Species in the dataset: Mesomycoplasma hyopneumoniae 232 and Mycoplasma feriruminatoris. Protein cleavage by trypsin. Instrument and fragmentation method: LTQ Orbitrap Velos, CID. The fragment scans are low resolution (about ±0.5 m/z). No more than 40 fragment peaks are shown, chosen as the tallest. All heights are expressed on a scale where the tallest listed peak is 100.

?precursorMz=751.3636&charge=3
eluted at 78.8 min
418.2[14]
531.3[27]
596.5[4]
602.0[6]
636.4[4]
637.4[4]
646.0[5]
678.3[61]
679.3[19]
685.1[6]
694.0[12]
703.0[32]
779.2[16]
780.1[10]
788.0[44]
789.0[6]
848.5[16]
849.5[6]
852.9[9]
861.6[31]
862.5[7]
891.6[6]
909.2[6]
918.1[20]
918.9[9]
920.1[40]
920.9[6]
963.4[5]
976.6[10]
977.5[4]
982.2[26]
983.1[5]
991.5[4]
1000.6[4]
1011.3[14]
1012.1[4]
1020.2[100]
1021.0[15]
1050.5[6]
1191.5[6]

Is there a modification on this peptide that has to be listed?
None to report.

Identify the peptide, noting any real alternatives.
NVSIGGYHATMASDVAFIQDR, probability 99%

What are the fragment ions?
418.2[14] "y3"
531.3[27] "y4"
596.5[4] "unknown"
602.0[6] "b12 2+"
636.4[4] "b13-H2O 2+"
637.4[4] "unknown"
646.0[5] "unknown"
678.3[61] "y5"
679.3[19] "y5 13C"
685.1[6] "unknown"
694.0[12] "b14-H2O 2+"
703.0[32] "b14 2+"
779.2[16] "b16-H2O 2+ or b16-NH3 2+"
780.1[10] "unknown"
788.0[44] "b16 2+"
789.0[6] "unknown"
848.5[16] "y7"
849.5[6] "y7 13C"
852.9[9] "b17-NH3 2+ or b17-H2O 2+"
861.6[31] "b17 2+"
862.5[7] "unknown"
891.6[6] "y16 2+"
909.2[6] "unknown"
918.1[20] "b18 2+"
918.9[9] "unknown"
920.1[40] "y17 2+"
920.9[6] "unknown"
963.4[5] "y8"
976.6[10] "y18 2+"
977.5[4] "unknown"
982.2[26] "b19 2+"
983.1[5] "unknown"
991.5[4] "unknown"
1000.6[4] "b10"
1011.3[14] "unknown"
1012.1[4] "unknown"
1020.2[100] "y19 2+"
1021.0[15] "unknown"
1050.5[6] "y9"
1191.5[6] "unknown"